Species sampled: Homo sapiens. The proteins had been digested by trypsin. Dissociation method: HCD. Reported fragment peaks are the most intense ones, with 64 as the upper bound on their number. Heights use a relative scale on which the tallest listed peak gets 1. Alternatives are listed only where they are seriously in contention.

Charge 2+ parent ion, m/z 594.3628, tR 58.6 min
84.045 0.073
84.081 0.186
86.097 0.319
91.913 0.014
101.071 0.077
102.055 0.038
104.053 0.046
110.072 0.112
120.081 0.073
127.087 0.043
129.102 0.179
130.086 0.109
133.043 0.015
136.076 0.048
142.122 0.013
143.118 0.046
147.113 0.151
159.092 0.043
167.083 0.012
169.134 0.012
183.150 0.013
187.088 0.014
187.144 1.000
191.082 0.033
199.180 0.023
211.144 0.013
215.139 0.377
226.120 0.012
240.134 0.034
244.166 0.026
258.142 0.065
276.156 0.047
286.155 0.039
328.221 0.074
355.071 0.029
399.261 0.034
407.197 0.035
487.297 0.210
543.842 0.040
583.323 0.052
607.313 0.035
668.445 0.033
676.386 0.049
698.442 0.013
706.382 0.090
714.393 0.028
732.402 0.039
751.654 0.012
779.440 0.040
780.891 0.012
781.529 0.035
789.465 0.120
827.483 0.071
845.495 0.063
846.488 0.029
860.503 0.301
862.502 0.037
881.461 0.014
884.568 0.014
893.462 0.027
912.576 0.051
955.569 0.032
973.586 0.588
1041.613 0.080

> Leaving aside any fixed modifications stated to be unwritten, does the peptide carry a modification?
No, nothing to report.

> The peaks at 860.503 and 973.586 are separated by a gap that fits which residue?
The distance between the peaks is 113.083, which fits the residue mass of leucine or isoleucine (L/I), 113.084.

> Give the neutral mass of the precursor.
From (m/z − 1.00728) × 2 we get 1186.711 Da.

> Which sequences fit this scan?
TILALRIMEK
Confidence in the match: almost certain

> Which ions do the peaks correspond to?
84.045 E-H2O immonium; 84.081 K-NH3 immonium; 86.097 L/I immonium; 102.055 E immonium; 104.053 M immonium; 129.102 y1-H2O; 130.086 y1-NH3; 147.113 y1; 187.144 a2; 215.139 b2; 258.142 y2-H2O; 276.156 y2; 328.221 b3; 399.261 b4; 407.197 y3; 487.297 y8^2; 543.842 y9^2; 668.445 b6; 676.386 y5; 781.529 b7; 789.465 y6; 860.503 y7; 912.576 b8; 955.569 y8-H2O; 973.586 y8; 1041.613 b9

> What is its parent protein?
Schlafen family member 5 (SLFN5, Q08AF3), residues 585 to 594.